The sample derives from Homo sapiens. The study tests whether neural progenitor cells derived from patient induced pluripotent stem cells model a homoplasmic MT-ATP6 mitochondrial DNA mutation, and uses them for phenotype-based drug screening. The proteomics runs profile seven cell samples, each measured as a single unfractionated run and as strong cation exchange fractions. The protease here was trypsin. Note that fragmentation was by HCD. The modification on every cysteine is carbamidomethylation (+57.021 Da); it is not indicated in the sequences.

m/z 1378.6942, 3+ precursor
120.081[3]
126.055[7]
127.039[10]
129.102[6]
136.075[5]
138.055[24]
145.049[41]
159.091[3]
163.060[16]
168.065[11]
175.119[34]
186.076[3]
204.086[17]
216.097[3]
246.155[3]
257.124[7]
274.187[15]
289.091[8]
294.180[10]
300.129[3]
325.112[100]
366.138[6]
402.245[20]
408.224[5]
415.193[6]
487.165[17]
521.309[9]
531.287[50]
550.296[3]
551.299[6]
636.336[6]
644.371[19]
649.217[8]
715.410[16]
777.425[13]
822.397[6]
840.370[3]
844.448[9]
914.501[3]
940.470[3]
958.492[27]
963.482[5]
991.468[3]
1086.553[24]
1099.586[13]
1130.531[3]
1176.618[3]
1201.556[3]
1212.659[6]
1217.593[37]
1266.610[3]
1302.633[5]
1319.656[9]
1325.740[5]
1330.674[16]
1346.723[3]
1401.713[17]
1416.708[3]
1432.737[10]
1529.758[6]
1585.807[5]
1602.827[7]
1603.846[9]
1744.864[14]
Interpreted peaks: y1 (175.119), y2 (274.187), y3 (402.245), y4 (531.287), y5 (644.371), y6 (715.410), y7 (844.448), y8 (958.492), y9 (1086.553), y10 (1217.593), y11 (1330.674), y12 (1401.713), y13 (1529.758), y15 (1744.864), y22²⁺ (1266.610), b3 (257.124), b6 (550.296), b8 (777.425), b10 (963.482), b13 (1319.656), b14 (1432.737), b13-NH3 (1302.633), b16-NH3 (1585.807), int. SQ (216.097), int. PPV (294.180), int. NPPV (408.224), int. SQQA (415.193), int. PPVNI (521.309), int. PPVNID (636.336), imm. W (159.091)
First choice: AANPPVNIDADQLLGIGQN(+0.98)WSTISQQALMQNEAIEQVR
Confidence: 0.65
Competing matches: AANPPVNIDADQLLGIGQ(+0.98)NWSTISQQALMQNEAIEQVR 0.25
Same sequence; the site is what is uncertain.
Precursor neutral mass: 4133.061 Da